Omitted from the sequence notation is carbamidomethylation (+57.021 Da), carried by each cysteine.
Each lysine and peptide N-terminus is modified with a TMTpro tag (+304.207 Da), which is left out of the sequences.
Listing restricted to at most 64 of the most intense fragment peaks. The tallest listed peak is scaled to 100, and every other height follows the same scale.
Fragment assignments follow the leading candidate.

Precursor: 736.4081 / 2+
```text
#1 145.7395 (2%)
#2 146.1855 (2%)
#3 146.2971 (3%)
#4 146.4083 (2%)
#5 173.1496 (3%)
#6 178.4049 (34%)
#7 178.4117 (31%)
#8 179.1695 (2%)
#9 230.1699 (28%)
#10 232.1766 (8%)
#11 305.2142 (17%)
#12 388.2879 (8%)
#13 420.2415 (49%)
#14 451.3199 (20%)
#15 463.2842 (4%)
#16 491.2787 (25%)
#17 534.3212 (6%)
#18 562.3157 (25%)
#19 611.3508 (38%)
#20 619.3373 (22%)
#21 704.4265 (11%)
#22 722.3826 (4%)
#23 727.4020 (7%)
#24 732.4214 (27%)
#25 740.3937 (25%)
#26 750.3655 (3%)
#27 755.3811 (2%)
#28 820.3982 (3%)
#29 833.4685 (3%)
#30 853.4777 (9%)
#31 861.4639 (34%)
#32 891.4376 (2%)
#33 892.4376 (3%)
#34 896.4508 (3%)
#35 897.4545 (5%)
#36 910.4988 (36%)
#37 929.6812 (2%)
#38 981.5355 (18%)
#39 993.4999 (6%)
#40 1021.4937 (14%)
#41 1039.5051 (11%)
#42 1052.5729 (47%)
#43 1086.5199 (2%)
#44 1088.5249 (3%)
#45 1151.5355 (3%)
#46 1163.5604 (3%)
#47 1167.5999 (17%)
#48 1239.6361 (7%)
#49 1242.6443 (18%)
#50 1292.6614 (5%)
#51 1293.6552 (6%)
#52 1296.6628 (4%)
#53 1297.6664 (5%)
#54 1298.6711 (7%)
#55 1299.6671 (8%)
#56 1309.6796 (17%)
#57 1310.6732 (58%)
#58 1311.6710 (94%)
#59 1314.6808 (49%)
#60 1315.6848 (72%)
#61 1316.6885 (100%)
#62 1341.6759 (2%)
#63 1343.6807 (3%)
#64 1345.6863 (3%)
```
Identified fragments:
mz,ion
451.3199,y_1
611.3508,y_2
740.3937,y_3
853.4777,y_4
910.4988,y_5
981.5355,y_6
1052.5729,y_7
420.2415,b_1
491.2787,b_2
562.3157,b_3
619.3373,b_4
732.4214,b_5
861.4639,b_6
1021.4937,b_7
722.3826,y_3-H2O
463.2842,a_2
534.3212,a_3
704.4265,a_5
833.4685,a_6
993.4999,a_7
727.4020,p-H2O^2
305.2142,tag ion
Assignment: DAAGLECK [almost certain]
Mods: only the fixed ones; Mass error: +1.3 ppm; Intensity explained: 41%; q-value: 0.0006; Protein: Serrate RNA effector molecule homolog (SRRT, Q9BXP5); Measured neutral mass: 1470.802 Da

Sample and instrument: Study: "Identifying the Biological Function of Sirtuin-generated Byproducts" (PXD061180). The sample derives from Homo sapiens. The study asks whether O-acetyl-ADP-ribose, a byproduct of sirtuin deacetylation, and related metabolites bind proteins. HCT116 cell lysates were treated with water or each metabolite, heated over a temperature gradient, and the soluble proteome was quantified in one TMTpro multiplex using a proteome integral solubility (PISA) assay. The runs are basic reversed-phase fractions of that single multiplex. Sample details: strain: HCT116; material: cell lysate; extract: soluble fraction after 48-58 °C heat gradient; multiplexed treatments: water control, O-acetyl-ADP-ribose, ADP-ribose, nicotinamide, NAD, AMP (1 mM each). The sample was digested using trypsin. Mass spectrometer: Orbitrap Fusion Lumos. Fragmentation method: HCD.